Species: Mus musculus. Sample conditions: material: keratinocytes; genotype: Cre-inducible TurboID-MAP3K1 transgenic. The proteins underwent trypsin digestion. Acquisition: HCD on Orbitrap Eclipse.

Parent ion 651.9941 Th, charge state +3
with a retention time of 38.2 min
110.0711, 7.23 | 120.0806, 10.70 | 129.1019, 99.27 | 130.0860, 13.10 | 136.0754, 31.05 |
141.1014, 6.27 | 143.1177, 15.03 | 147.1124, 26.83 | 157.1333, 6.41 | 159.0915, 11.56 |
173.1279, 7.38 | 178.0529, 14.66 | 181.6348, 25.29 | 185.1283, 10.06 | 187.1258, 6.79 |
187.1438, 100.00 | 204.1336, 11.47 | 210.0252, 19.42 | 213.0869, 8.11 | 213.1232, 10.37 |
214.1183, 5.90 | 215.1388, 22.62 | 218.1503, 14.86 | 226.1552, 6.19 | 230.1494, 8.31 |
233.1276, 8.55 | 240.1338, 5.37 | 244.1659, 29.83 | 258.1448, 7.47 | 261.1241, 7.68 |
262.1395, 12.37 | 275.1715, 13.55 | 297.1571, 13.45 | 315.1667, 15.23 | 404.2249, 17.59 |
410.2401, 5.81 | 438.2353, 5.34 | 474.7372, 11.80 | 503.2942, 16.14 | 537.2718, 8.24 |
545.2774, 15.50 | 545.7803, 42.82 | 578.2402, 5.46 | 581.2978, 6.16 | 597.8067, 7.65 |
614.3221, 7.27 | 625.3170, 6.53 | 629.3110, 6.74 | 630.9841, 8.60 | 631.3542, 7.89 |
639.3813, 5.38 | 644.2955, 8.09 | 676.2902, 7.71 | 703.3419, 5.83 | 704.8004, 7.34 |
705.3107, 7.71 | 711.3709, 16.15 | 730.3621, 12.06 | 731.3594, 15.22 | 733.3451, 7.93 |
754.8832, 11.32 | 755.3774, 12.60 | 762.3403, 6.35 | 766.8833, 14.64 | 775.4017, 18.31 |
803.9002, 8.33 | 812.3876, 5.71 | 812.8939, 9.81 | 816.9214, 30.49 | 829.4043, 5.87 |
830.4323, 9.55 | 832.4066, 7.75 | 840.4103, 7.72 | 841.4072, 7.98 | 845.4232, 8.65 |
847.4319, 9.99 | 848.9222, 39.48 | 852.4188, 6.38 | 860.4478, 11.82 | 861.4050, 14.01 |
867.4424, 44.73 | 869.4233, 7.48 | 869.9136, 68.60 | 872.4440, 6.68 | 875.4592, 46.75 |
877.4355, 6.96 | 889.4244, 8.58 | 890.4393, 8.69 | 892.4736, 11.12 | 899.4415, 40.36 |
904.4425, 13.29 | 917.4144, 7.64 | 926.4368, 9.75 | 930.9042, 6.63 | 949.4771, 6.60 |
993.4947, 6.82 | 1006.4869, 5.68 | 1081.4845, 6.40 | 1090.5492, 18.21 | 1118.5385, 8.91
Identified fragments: a1 = 129.1019, y1-NH3 = 130.0860, Y immonium = 136.0754, y1 = 147.1124, a2 = 230.1494, b2-H2O = 240.1338, b2 = 258.1448, y2 = 262.1395, y10^2+ = 597.8067, y5 = 625.3170, y12^2+ = 711.3709, y13-NH3^2+ = 766.8833, y13^2+ = 775.4017, y14-CH4SO^2+ = 816.9214, y14-NH3^2+ = 840.4103, y14^2+ = 848.9222, y15-CH4SO^2+ = 867.4424, y15-H2O^2+ = 890.4393, y15^2+ = 899.4415, b15^2+ = 904.4425
First choice: [+43.0058]-LTM[+15.9949]QNLNDRLASYLDK (confidence 70%); alternatively [+43.0058]-ITM[+15.9949]QNLNDRLASYLDK (confidence 15%)
Measured neutral mass: 1952.960 Da